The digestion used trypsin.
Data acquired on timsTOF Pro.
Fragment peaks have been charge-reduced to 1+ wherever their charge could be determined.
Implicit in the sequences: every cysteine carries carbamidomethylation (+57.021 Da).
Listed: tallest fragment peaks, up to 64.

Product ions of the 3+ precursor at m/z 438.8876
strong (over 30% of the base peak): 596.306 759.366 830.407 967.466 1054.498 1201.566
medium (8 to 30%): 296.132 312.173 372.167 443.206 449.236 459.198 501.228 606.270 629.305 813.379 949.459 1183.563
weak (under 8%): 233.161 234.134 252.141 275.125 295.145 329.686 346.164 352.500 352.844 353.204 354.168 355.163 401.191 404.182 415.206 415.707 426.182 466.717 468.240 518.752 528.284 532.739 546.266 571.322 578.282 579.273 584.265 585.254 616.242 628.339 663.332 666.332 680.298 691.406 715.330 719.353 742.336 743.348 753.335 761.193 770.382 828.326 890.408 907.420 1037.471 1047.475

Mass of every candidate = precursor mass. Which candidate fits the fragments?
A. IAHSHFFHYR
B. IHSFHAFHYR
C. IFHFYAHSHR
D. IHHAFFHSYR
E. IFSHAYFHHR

Result: E, IFSHAYFHHR.

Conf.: 99%
Fragment matches: 275.125 [int HH]; 372.167 [int FSH]; 401.191 [y9^3]; 415.707 [y6^2]; 443.206 [int FSHA]; 449.236 [y3]; 459.198 [int SHAY]; 518.752 [y8-H2O^2]; 585.254 [int YFHH]; 596.306 [y4]; 719.353 [b6]; 742.336 [y5-NH3]; 759.366 [y5]; 813.379 [y6-NH3]; 830.407 [y6]; 967.466 [y7]; 1037.471 [y8-NH3]; 1054.498 [y8]; 1183.563 [y9-H2O]; 1201.566 [y9]